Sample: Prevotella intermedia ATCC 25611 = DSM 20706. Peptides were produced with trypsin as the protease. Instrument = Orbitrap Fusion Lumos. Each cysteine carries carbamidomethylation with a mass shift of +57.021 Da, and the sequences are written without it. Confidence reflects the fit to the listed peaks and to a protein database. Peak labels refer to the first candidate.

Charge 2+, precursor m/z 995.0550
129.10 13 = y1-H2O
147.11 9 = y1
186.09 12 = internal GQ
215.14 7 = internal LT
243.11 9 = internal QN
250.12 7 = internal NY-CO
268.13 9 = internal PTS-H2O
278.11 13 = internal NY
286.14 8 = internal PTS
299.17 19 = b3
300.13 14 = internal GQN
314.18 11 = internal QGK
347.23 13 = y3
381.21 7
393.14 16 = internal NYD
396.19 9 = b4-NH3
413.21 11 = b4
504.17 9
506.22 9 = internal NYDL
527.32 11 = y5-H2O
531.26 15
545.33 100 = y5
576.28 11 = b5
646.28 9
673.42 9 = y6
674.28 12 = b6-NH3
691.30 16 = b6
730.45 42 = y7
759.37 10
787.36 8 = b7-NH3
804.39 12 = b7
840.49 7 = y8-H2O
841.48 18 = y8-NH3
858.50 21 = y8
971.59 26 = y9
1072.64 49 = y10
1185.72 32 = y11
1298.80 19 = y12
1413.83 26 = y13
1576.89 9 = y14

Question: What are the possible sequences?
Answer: IGQNYDLLTLQGKPTSIK
Confidence in the match: 0.99

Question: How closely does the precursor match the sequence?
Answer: The expected m/z is 995.0544, making the error +0.6 ppm.

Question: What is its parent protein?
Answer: Trk system potassium uptake protein TrkA (CTM62_06495, A0A1P8JIA8), residues 39 to 56 (other genes whose proteins hold it: 9).

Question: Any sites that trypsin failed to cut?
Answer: Zero missed sites.

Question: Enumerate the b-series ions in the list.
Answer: b3, b4, b5, b6 and b7.